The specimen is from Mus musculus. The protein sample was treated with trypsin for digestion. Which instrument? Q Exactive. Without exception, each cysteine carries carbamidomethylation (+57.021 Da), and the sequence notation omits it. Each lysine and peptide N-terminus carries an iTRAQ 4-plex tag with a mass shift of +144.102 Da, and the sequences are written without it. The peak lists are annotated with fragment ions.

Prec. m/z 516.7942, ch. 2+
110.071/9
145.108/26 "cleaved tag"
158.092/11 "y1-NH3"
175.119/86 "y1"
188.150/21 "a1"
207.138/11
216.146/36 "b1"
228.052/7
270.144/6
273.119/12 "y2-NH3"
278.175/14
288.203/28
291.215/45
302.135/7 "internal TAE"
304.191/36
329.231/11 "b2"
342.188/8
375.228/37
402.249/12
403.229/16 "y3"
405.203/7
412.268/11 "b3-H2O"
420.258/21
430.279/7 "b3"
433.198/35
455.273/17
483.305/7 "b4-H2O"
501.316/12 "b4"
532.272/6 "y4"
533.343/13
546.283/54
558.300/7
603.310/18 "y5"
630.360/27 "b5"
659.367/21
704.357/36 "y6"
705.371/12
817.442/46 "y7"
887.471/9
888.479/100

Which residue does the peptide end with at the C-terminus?
Arginine, R.

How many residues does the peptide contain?
A total of 8 residues.

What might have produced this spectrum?
- ALTAEIDR, confident, 99%

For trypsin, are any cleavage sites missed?
Zero.

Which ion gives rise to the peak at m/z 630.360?
Peak m/z 630.360 -> b5: the first 5 residues (ALTAE), charge 1+.